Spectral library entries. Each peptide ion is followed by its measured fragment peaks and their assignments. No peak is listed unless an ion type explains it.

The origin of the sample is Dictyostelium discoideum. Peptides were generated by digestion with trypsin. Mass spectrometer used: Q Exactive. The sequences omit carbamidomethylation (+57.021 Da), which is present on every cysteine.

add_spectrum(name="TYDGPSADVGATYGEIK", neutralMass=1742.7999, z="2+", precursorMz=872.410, msms=[
    (237.124, 100, "a2"),
    (838.428, 55, "y8"),
    (1052.526, 36, "y10"),
    (937.495, 35, "y9"),
    (286.141, 21, "internal ADV"),
    (1123.560, 21, "y11"),
    (265.118, 19, "b2"),
    (136.076, 19, "immonium Y"),
    (446.258, 16, "y4"),
    (710.369, 14, "y6"),
    (279.097, 13, "internal YD"),
    (609.322, 12, "y5"),
    (260.196, 11, "y2"),
    (155.082, 10, "internal GP"),
    (470.225, 10, "internal PSADV")
])
Chance of being right: 99%

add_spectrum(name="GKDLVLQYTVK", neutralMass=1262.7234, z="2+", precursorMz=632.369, msms=[
    (129.102, 100, "y1-H2O"),
    (751.434, 58, "y6"),
    (186.123, 45, "b2"),
    (1078.613, 34, "y9"),
    (136.075, 32, "immonium Y"),
    (301.151, 29, "b3"),
    (850.509, 28, "y7"),
    (147.112, 22, "y1"),
    (963.582, 18, "y8"),
    (510.290, 16, "y4"),
    (414.234, 16, "b4"),
    (638.346, 16, "y5"),
    (130.086, 15, "y1-NH3"),
    (328.184, 14, "internal DLV"),
    (283.140, 14, "b3-H2O"),
    (347.229, 13, "y3"),
    (229.118, 10, "internal DL"),
    (513.303, 10, "b5"),
    (242.149, 10, "internal LQ"),
    (169.097, 8, "b2-NH3"),
    (386.241, 8, "a4"),
    (246.181, 8, "y2"),
    (101.071, 7, "immonium Q"),
    (244.131, 5, "internal KD")
])
Chance of being right: 99%